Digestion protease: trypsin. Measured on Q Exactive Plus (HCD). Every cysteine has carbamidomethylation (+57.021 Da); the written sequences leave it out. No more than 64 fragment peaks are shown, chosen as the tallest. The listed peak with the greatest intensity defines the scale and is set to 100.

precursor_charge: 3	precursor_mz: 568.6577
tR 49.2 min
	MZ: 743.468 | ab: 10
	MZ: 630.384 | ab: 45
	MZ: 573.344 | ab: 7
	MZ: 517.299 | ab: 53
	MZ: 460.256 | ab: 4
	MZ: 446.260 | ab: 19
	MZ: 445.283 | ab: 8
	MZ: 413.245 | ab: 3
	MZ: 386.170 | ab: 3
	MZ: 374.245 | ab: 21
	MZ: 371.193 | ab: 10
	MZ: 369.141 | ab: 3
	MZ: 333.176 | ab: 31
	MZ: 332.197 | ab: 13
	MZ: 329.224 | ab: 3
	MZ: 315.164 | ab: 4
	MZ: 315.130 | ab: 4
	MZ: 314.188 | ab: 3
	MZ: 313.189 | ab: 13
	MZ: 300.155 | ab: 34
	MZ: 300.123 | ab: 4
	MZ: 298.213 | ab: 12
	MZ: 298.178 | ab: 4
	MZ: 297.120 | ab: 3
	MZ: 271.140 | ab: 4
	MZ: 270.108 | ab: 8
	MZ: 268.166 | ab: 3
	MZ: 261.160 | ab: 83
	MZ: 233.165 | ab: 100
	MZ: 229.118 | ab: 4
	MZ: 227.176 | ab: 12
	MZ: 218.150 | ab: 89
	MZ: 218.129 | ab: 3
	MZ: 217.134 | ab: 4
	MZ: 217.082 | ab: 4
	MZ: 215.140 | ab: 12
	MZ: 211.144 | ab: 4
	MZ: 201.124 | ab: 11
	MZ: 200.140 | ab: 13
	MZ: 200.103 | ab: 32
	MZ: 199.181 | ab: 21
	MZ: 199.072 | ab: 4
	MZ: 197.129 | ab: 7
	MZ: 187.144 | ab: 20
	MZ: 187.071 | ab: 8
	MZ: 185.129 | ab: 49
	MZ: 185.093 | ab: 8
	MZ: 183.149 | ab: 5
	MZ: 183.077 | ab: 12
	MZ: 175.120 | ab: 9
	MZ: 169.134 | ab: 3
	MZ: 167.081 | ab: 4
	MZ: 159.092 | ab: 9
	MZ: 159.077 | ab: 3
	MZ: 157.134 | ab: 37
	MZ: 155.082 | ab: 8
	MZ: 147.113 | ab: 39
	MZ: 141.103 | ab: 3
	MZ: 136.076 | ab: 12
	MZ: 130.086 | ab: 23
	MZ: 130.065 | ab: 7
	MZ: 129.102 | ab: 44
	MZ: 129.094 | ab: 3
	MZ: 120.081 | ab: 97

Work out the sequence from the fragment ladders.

Precursor neutral mass is 1702.951 Da (m/z 568.6577, charge state 3+).

y series, reading in from the C-terminus, initial value water plus a proton (19.018):
y1 147.113: +128.095 = K
y2 218.150: +71.037 = A
y3 333.176: +115.026 = D
y4 446.260: +113.084 = L/I
y5 517.299: +71.039 = A
y6 630.384: +113.085 = L/I
y7 743.468: +113.084 = L/I
From the last y ion to the intact peptide (MH+): 960.49 = unidentified residues

Here is the b series, read from the N-terminus and starting from a proton (1.007):
b2 261.160: +260.153 = a gap that may be F + L/I (this step gives no order)
b3 374.245: +113.085 = L/I
b4 445.283: +71.038 = A
b5 573.344: +128.061 = Q

Joining the ladders at b 573.344 and y 743.468: 388.15 = unidentified residues

These steps get as far as [260.153 Da]LAQ[388.15 Da]LLALDAK, leaving the gaps open. Any L could be I.

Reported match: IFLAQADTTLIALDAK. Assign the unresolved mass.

The gap of 260.153 is IF, calculated 260.152.
The gap of 388.15 is ADTT, calculated 388.159.
Total: 1702.951 Da calculated, 1702.951 Da from the precursor.

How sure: almost certain, 99%
Fragment matches:
120.081,immonium F
129.102,y1-H2O
130.086,y1-NH3
147.113,y1
157.134,int(LA-CO)
159.077,int(AD-CO)
185.129,int(LA)
187.071,int(AD)
187.144,int(TL-CO)
197.129,int(TL-H2O)
199.072,int(DT-H2O)
199.181,int(LI-CO)
200.103,int(AQ)
200.140,y2-H2O
201.124,y2-NH3
215.140,int(TL)
217.082,int(DT)
218.150,y2
227.176,int(LI)
229.118,int(LD)
233.165,a2
261.160,b2
271.140,int(AQA)
298.213,int(LIA)
300.155,int(ALD)
313.189,int(LAQ)
315.130,int(QAD)
315.164,y3-H2O
332.197,int(FLA)
333.176,y3
371.193,int(ALDA)
374.245,b3
386.170,int(AQAD)
445.283,b4
446.260,y4
460.256,int(FLAQ)
517.299,y5
573.344,b5
630.384,y6
743.468,y7